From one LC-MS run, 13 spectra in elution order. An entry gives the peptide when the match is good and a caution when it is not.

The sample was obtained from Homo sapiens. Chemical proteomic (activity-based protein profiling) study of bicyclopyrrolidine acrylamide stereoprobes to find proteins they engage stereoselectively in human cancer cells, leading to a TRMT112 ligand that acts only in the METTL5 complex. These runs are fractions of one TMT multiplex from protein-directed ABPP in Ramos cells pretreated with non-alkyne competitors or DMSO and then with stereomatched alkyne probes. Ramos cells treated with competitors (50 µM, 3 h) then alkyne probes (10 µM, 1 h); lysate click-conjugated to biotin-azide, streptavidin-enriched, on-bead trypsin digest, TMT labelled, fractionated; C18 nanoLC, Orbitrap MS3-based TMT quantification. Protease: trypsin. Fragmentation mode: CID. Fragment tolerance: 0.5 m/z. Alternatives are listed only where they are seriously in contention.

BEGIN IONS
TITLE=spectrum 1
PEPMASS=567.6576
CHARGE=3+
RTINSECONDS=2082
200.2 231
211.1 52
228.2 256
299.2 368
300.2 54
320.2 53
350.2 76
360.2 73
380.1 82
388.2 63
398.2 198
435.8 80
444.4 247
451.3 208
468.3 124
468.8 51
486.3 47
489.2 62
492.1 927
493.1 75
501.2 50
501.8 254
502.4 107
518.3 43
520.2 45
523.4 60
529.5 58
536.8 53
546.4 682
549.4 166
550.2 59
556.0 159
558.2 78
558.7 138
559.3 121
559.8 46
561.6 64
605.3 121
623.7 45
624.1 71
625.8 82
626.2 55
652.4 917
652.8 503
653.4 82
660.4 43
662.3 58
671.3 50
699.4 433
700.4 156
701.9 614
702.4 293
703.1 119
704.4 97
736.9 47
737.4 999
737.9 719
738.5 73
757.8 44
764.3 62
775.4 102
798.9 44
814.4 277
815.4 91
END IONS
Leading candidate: NIAVGK(tmtpro)DPLEGQR, high, 99%
Fragment matches:
y3	360.2
y4	489.2
y6	699.4
y6++	350.2
y7	814.4
y8++	624.1
y9++	652.4
y10++	701.9
y10+++	468.3
y11++	737.4
y11+++	492.1
b2	228.2
b3	299.2
b4	398.2
b6++	444.4
b7++	501.8
b2-NH3	211.1
a2	200.2
y6 iso1	700.4
y7 iso1	815.4

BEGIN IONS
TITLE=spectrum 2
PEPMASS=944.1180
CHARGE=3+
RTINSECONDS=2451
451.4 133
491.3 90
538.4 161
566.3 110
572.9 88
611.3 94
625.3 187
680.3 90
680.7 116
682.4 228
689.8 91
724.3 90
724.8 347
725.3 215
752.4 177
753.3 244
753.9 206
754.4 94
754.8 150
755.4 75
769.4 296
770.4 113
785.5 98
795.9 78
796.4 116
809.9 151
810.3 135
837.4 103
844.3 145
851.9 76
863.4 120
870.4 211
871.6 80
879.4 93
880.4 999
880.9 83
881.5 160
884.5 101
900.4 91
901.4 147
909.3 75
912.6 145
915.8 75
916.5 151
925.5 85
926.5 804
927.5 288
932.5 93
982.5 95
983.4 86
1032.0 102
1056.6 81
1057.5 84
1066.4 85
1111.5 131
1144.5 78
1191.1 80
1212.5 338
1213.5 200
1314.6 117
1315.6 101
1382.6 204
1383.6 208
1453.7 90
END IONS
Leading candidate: VEHNQSYSQAGITETEWTSGSSK(tmtpro), fairly high, 90%
Fragment matches:
y1	451.4
y2	538.4
y3	625.3
y4	682.4
y5	769.4
y6	870.4
y7	1056.6
b10	1144.5
b10++	572.9
b12	1314.6
y5-NH3	752.4
y5 iso1	770.4
y6 iso1	871.6
b12 iso1	1315.6

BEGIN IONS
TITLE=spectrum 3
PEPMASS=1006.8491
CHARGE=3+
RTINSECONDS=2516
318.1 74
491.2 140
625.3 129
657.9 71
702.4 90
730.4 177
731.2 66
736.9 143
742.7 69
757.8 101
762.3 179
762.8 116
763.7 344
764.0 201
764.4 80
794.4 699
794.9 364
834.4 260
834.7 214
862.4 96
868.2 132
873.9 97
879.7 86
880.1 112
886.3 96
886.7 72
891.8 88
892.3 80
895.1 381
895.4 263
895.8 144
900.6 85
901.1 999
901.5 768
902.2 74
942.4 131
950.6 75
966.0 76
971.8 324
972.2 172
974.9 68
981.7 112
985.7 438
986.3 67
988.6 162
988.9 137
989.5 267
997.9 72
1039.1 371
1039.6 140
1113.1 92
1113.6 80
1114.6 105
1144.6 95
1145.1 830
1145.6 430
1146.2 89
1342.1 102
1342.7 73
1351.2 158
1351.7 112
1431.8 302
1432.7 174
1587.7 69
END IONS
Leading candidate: (tmtpro)-EK(tmtpro)DSVM(ox)SAN(deam)GK(tmtpro)PDPDTVPDS, fairly high, 85%
Fragment matches:
y3	318.1
y7	730.4
y9	942.4
y11	1431.8
b3	981.7
b3++	491.2
b6++	657.9
b8++	736.9
b9	1587.7
b9++	794.4
b11++	1039.1
b13++	1145.1
b13+++	764.0
b15+++	834.7
b16+++	868.2
b17++	1351.2
b17+++	901.5
b19+++	971.8
b17-H2O++	1342.1
y7 iso1	731.2
y11 iso1	1432.7

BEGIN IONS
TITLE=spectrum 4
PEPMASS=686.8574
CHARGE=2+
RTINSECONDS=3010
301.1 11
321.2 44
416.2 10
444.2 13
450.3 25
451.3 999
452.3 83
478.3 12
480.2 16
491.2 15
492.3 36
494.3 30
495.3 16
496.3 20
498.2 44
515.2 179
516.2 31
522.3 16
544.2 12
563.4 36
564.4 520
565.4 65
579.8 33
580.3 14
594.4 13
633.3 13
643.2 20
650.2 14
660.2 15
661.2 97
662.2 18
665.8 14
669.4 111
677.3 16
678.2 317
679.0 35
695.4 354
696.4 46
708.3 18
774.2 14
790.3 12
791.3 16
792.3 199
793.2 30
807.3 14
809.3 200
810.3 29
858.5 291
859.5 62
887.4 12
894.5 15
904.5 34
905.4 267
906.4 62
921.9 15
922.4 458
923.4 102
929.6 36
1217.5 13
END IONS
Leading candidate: DVDNAYMIK(tmtpro), high, 99%
Fragment matches:
y1	451.3
y2	564.4
y3	695.4
y4	858.5
y5	929.6
y7++	579.8
b5	515.2
b7	809.3
b8	922.4
b5-NH3	498.2
b6-NH3	661.2
b7-NH3	792.3
b8-H2O	904.5
b8-NH3	905.4
y1 iso1	452.3
b5 iso1	516.2
y2 iso1	565.4
b6-NH3 iso1	662.2
y3 iso1	696.4
b7-NH3 iso1	793.2
b7 iso1	810.3
y4 iso1	859.5
b8-NH3 iso1	906.4
b8 iso1	923.4

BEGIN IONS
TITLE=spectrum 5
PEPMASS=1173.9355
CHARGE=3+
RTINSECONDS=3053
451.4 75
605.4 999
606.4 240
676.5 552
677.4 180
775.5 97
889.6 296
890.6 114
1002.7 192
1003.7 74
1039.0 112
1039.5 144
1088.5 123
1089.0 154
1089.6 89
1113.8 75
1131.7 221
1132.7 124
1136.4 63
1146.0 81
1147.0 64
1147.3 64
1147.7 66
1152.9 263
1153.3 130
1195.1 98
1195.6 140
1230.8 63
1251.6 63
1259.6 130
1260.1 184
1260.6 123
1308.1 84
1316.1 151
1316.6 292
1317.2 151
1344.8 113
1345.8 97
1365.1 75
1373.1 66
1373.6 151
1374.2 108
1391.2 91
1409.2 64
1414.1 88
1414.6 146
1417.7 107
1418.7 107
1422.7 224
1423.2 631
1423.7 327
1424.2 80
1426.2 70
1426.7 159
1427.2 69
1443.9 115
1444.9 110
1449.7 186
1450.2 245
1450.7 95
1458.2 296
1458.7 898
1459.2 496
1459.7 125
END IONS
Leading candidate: NHK(tmtpro)EEM(ox)SQLTGQNSGDVNVEINVAPGK(tmtpro), high, 98%
Fragment matches:
y1	451.4
y3	605.4
y4	676.5
y5	775.5
y6	889.6
y7	1002.7
y8	1131.7
y9	1230.8
y10	1344.8
y11	1443.9
y24++	1418.7
b9	1417.7
b16++	1039.0
b17++	1089.0
b18++	1146.0
b19++	1195.6
b20++	1259.6
b21++	1316.6
b22++	1373.1
b23++	1422.7
b24++	1458.7
y8-H2O	1113.8
y3 iso1	606.4
y4 iso1	677.4
y6 iso1	890.6
y7 iso1	1003.7
y8 iso1	1132.7
y10 iso1	1345.8
y11 iso1	1444.9

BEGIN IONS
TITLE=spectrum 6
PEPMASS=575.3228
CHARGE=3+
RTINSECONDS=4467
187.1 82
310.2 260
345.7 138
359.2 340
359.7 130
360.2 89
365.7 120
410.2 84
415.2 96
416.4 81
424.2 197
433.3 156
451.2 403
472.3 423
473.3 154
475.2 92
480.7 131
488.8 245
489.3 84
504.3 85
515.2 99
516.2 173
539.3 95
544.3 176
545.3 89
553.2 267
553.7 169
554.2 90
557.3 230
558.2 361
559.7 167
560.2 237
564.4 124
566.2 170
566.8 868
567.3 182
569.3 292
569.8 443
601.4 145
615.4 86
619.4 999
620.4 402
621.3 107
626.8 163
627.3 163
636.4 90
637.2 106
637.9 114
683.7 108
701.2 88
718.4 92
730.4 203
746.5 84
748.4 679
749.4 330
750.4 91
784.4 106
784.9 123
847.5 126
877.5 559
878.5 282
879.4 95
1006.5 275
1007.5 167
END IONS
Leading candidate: K(tmtpro)ADVEEEFLALR, low, 60% or (tmtpro)-KADVEEEFLALR, very low, 35%
Same sequence; the site is what is uncertain.
Fragment matches, taking the likeliest candidate:
y3	359.2
y4	472.3
y6	748.4
y7	877.5
y8	1006.5
b4	718.4
b4++	359.7
b5	847.5
b6++	488.8
b8++	626.8
b3++ or y5++	310.2
b7-H2O++ or y9-H2O++	544.3
y9++ or b7++	553.2
y5-H2O or b3-H2O	601.4
y5 or b3	619.4
y4 iso1	473.3
y6 iso1	749.4
y7 iso1	878.5
y8 iso1	1007.5

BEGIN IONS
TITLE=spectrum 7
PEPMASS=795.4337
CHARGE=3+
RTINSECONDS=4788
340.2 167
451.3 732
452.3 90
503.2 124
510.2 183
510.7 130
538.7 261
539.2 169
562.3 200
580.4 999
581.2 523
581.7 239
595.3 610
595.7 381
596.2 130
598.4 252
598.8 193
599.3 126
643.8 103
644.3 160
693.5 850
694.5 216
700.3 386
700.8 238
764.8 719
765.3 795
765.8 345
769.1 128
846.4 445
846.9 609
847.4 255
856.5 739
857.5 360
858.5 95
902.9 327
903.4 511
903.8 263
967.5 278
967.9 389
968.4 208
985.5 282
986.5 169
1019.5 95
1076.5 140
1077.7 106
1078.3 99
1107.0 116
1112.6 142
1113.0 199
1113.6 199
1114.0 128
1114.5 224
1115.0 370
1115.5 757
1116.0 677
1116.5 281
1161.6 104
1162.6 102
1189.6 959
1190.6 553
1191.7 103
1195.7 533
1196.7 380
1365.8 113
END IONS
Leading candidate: (tmtpro)-GRN(deam)EEQGIPLEYLEK(tmtpro), low, 55% or (tmtpro)-GRNEEQ(deam)GIPLEYLEK(tmtpro), low, 40%
Same sequence; the site is what is uncertain.
Fragment matches, taking the likeliest candidate:
y1	451.3
y2	580.4
y3	693.5
y4	856.5
y5	985.5
y7	1195.7
y7++	598.4
y9	1365.8
b6	1019.5
b6++	510.2
b7	1076.5
b7++	538.7
b8	1189.6
b8++	595.3
b9++	643.8
b10++	700.3
b11++	765.3
b12++	846.9
b13++	903.4
b14++	967.9
y2-H2O	562.3
y1 iso1	452.3
y3 iso1	694.5
y4 iso1	857.5
y5 iso1	986.5
b8 iso1	1190.6
y7 iso1	1196.7

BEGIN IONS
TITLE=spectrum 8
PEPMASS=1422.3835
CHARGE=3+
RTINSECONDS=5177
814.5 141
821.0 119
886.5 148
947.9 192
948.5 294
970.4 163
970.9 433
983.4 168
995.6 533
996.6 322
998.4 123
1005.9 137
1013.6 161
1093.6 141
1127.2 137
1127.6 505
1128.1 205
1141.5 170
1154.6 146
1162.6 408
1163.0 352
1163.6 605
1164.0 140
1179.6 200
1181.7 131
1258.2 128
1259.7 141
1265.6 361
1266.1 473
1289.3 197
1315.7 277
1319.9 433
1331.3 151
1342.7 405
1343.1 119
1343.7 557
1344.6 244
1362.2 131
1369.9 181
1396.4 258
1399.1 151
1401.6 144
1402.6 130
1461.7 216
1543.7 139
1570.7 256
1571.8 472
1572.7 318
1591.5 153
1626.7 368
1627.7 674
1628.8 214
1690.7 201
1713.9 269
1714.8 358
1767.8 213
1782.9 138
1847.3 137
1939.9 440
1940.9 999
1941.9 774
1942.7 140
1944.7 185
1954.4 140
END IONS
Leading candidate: (tmtpro)-EK(tmtpro)EPSYPMPVQETQAPESPGENSEQALQTLSPR at M+2, fairly high, 85%
Fragment matches:
y7	814.5
y9	1013.6
y12	1343.7
y15	1626.7
y16	1713.9
y18	1939.9
y18++	970.9
y19++	1005.9
y27++	1461.7
b3	995.6
b5	1179.6
b6	1342.7
b8	1570.7
b11++	947.9
b14++	1127.6
b15++	1163.0
b20++	1396.4
b3 iso1	996.6
y12 iso1	1344.6

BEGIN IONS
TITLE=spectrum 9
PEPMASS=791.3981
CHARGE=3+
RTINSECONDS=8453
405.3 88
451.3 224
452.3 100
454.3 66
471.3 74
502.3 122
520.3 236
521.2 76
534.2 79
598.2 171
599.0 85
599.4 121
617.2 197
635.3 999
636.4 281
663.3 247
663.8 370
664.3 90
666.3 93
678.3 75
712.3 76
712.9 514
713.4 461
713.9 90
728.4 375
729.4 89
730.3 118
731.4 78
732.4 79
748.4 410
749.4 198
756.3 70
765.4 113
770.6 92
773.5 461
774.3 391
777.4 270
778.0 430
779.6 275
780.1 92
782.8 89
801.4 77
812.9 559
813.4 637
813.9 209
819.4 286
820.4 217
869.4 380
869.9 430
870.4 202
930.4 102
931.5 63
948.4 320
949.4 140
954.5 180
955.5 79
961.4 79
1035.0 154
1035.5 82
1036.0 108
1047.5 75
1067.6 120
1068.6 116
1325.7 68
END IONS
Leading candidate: (tmtpro)-IFYPEIEEVQ(deam)ALDDTER, high, 98%
Fragment matches:
y3	405.3
y4	520.3
y5	635.3
y6	748.4
y7	819.4
y8	948.4
y9	1047.5
b3	728.4
b5	954.5
b6	1067.6
b8	1325.7
b8++	663.8
b9++	712.9
b10++	777.4
b11++	813.4
b12++	869.9
b15++	1035.0
y4-H2O	502.3
y5-H2O	617.2
y6-H2O	730.3
y7-H2O	801.4
y8-H2O	930.4
y13-H2O++	765.4
y4 iso1	521.2
y5 iso1	636.4
b3 iso1	729.4
y6 iso1	749.4
y8-H2O iso1	931.5
y8 iso1	949.4
b5 iso1	955.5

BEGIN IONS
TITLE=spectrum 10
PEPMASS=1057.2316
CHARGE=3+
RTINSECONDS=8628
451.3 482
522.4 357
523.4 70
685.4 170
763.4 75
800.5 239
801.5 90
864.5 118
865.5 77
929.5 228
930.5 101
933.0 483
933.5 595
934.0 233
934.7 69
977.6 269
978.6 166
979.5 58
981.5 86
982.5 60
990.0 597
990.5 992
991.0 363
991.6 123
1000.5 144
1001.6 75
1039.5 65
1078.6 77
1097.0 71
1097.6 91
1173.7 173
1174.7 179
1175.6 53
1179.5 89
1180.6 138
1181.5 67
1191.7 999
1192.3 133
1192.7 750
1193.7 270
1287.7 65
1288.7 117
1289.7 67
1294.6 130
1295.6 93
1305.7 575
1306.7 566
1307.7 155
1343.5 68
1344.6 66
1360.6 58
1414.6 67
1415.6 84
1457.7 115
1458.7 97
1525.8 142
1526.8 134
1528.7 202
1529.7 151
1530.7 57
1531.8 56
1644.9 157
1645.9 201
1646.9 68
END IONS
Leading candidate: LPIPESQVITINPELPVEEAAEDYAK(tmtpro), high, 99%
Fragment matches:
y1	451.3
y2	522.4
y3	685.4
y4	800.5
y5	929.5
y6	1000.5
y11	1525.8
y11++	763.4
y14++	933.5
y15++	990.5
y17++	1097.6
y25++	1528.7
b8	864.5
b9	977.6
b10	1078.6
b11	1191.7
b12	1305.7
b15	1644.9
b11-H2O	1173.7
b11-NH3	1174.7
b12-H2O	1287.7
b12-NH3	1288.7
y2 iso1	523.4
y4 iso1	801.5
b8 iso1	865.5
y5 iso1	930.5
b9 iso1	978.6
y6 iso1	1001.6
b11-NH3 iso1	1175.6
b12-NH3 iso1	1289.7
b12 iso1	1306.7
y11 iso1	1526.8

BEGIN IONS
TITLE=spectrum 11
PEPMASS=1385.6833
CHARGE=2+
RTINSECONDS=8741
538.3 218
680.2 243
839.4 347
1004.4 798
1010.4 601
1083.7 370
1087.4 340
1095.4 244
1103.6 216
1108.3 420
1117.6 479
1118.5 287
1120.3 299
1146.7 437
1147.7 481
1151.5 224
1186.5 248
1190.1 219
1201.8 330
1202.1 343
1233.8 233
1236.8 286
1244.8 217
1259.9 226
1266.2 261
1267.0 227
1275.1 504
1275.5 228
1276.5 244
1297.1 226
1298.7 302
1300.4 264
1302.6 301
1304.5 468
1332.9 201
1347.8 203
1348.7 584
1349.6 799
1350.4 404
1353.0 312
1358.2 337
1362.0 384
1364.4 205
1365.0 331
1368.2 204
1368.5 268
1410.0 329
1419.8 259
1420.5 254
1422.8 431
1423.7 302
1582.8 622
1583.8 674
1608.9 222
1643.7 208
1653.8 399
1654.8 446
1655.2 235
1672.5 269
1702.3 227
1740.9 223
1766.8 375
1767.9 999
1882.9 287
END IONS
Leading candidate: (tmtpro)-LLLEEEDSDAYALN(deam)HTLSVEGF, low, 60%
Fragment matches:
y5	538.3
y9	1004.4
y10	1117.6
y13	1422.8
b7	1146.7
b8	1233.8
b9	1348.7
b10	1419.8
b11	1582.8
b12	1653.8
b13	1766.8
y10 iso1	1118.5
y13 iso1	1423.7
b11 iso1	1583.8
b12 iso1	1654.8

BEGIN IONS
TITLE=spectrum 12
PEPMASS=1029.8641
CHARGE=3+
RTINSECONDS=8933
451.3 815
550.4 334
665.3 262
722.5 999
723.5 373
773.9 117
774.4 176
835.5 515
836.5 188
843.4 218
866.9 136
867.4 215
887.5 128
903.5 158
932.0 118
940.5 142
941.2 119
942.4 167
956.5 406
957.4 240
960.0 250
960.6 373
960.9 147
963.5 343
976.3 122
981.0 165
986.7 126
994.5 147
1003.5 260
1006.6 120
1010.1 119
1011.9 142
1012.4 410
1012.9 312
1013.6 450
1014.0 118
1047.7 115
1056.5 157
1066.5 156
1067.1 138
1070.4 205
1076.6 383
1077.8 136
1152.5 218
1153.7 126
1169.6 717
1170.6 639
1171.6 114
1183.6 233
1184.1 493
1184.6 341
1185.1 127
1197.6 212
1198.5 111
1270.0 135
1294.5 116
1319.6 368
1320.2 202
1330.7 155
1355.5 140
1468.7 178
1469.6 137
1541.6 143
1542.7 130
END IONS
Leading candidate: EEAVAEDVLNVDAWQDGAVLQIGDVK(tmtpro), high, 99%
Fragment matches:
y1	451.3
y2	550.4
y3	665.3
y4	722.5
y5	835.5
y6	963.5
y7	1076.6
y13++	867.4
y15++	960.0
y17++	1066.5
b8	843.4
b9	956.5
b10	1070.4
b11	1169.6
b13	1355.5
b14	1541.6
b19++	1006.6
b22++	1184.1
b25++	1319.6
y4 iso1	723.5
y5 iso1	836.5
b9 iso1	957.4
y7 iso1	1077.8
b11 iso1	1170.6
b14 iso1	1542.7

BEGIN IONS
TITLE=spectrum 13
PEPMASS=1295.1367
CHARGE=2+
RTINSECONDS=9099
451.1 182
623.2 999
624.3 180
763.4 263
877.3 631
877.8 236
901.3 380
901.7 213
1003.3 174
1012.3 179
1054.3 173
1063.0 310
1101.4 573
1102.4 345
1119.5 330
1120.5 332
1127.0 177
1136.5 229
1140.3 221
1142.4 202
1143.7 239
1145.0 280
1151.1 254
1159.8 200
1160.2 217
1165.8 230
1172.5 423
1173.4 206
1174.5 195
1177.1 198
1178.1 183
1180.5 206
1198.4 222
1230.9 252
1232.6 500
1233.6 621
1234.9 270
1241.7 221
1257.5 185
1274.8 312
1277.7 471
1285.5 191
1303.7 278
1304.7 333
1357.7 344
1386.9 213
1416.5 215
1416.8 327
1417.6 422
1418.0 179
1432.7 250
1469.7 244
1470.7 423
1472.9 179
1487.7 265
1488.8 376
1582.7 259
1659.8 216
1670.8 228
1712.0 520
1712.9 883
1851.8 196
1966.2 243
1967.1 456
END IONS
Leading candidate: (tmtpro)-EAQEDELLALASIYDGDEFR at M+1, high, 99%
Fragment matches:
y3	451.1
y5	623.2
y7	901.3
y9	1101.4
y10	1172.5
y13	1469.7
y14	1582.7
y15	1712.0
b5	877.3
b7	1119.5
b8	1232.6
b9	1303.7
b10	1416.8
b11	1487.7
b15	1966.2
b11-NH3	1470.7
b13-NH3	1670.8
y5 iso1	624.3
y9 iso1	1102.4
y10 iso1	1173.4